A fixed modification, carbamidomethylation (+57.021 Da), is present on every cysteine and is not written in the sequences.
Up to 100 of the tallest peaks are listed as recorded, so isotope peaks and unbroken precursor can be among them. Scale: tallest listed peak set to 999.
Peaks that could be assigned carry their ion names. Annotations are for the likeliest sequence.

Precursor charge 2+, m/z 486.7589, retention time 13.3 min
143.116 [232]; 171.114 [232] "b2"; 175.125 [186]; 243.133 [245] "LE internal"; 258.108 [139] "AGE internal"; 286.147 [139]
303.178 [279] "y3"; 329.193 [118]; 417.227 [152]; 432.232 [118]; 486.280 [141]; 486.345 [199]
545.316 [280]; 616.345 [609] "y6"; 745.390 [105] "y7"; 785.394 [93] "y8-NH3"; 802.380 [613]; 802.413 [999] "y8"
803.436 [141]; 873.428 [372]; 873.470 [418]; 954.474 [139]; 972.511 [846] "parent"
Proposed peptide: VAGEALEGAR - firm
Modified residues: none | Formula: C40H69N13O15 | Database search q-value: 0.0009 | Neutral mass: 971.503 Da | Residues the ladder does not order: V1-A2, A5-E7, G8-R10

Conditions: The study checks expression of a recombinant fusion protein (MPB70 C-terminal region with the SARS-CoV-2 spike receptor-binding domain) in Mycobacterium bovis BCG. Culture filtrate and cell lysate of parental BCG and recombinant BCG 70C-RBD were separated by SDS-PAGE, and bands near 40 and 60 kDa were analysed by LC-MS/MS. Recorded for this sample: organism: Mycobacterium bovis BCG; medium: Sauton medium; extract: SDS-PAGE gel band, in-gel trypsin digest. Proteolytic enzyme: trypsin. These spectra were measured on TripleTOF 5600.